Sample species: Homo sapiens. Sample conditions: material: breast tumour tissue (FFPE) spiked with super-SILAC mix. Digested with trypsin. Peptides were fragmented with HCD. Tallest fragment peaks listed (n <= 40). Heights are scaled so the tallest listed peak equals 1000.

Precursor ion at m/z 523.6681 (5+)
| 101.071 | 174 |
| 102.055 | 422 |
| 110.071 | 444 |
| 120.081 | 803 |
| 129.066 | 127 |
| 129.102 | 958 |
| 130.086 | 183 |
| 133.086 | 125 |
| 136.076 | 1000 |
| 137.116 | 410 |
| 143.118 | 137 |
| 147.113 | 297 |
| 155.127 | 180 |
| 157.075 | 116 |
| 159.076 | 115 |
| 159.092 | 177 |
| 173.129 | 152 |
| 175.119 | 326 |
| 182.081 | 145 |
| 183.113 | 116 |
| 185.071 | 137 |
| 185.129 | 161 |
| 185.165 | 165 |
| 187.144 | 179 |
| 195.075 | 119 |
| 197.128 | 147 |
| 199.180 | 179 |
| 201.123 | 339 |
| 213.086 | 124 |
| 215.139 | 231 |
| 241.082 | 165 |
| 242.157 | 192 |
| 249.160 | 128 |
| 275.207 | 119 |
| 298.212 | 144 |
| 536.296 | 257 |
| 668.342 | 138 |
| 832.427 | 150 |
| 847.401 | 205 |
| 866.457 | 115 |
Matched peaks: {"immonium Q": 101.07, "immonium E": 102.06, "immonium H": 110.07, "immonium F": 120.08, "y1-H2O": 129.10, "y1-NH3": 130.09, "y1": 147.11, "y2": 275.21, "y7": 866.46}
Interpretation: IQEELSALRAEHQQDSEDLFKK - 0.60
Neutral mass: 2613.304 Da